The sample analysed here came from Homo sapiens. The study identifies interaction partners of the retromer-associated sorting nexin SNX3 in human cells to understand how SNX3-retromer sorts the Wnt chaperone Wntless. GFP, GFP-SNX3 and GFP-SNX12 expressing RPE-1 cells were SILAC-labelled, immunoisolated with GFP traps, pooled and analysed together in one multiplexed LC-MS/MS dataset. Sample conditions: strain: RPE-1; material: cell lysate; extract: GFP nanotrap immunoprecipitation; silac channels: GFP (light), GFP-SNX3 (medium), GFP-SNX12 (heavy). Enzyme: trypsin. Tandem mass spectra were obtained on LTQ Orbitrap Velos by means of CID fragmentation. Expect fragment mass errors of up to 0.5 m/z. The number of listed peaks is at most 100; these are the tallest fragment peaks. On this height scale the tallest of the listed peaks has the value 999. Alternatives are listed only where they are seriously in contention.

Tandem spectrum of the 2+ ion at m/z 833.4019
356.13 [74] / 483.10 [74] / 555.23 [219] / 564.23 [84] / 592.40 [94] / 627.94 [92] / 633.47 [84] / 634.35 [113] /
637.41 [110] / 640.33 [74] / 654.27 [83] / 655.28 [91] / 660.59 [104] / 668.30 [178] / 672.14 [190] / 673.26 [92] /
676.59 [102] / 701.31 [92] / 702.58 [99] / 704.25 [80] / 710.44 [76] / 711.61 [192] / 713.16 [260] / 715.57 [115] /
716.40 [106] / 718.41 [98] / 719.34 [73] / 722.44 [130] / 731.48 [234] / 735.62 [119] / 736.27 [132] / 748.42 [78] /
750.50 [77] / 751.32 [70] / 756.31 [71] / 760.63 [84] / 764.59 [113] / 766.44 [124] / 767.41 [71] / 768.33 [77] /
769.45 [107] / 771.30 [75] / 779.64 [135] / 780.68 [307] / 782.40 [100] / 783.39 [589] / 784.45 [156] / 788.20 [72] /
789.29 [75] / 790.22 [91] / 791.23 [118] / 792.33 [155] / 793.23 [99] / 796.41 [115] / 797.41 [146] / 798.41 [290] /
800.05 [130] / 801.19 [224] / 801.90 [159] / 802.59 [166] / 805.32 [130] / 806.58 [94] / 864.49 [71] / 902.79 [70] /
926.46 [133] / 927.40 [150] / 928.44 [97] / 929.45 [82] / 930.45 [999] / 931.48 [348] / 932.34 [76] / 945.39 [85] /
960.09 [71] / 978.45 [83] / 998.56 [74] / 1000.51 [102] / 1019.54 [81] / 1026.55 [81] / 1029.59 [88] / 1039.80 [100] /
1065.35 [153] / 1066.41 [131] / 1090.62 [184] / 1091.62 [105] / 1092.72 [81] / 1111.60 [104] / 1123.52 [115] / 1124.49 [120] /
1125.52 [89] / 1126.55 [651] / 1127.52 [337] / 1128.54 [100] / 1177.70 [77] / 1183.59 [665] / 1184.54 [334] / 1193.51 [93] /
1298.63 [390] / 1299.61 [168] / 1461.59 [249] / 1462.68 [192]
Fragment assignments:
483.10	b4
555.23	y5
592.40	y11²⁺
668.30	y6
731.48	y13²⁺
736.27	b7
783.39	y7
784.45	y7 M+1
930.45	y8
931.48	y8 M+1
1029.59	y9
1126.55	y10
1127.52	y10 M+1
1183.59	y11
1184.54	y11 M+1
1298.63	y12
1299.61	y12 M+1
1461.59	y13
1462.68	y13 M+1
Hits:
1) GM(ox)YDGPVFDLTTTPK(+8)	near certain, 99%
Modified residues: oxidation on M2 and a heavy SILAC label on K15
Formula: C68[13C]6H112N14[15N]2O25S
Monoisotopic mass: 1664.7847 Da
Cleavages seen: 9 of 14
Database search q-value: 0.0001
Protein: Dihydropyrimidinase-related protein 3 (DPYSL3, Q14195)
Position in protein: 497-511
Measured neutral mass: 1664.789 Da